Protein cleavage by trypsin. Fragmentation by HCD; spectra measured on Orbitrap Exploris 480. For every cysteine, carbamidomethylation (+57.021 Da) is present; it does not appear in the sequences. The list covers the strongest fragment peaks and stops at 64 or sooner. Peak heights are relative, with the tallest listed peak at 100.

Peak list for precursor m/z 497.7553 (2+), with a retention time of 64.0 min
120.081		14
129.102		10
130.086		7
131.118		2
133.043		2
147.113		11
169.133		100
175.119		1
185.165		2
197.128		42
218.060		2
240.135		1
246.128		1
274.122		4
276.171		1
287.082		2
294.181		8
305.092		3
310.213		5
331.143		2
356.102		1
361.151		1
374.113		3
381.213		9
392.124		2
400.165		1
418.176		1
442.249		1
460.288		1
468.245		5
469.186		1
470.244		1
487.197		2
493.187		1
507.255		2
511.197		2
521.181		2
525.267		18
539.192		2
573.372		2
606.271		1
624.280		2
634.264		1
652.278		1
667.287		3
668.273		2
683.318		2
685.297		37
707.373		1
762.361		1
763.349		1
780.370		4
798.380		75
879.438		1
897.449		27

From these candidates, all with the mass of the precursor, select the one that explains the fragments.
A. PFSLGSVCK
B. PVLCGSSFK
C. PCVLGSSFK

Option: B; peptide: PVLCGSSFK.

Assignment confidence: firm
Annotation: 120.081 imm. F; 129.102 y1-18; 130.086 y1-17; 133.043 imm. C(cam); 147.113 y1; 169.133 a2; 197.128 b2; 218.060 int CG; 246.128 int LC-28; 274.122 int LC; 276.171 y2-18; 287.082 int CGS-18; 294.181 y2; 305.092 int CGS; 310.213 b3; 331.143 int LCG; 381.213 y3; 392.124 int CGSS; 418.176 int LCGS; 442.249 a4; 468.245 y4; 470.244 b4; 507.255 y5-18; 525.267 y5; 667.287 y6-18; 668.273 y6-17; 683.318 b7-18; 685.297 y6; 780.370 y7-18; 798.380 y7; 879.438 y8-18; 897.449 y8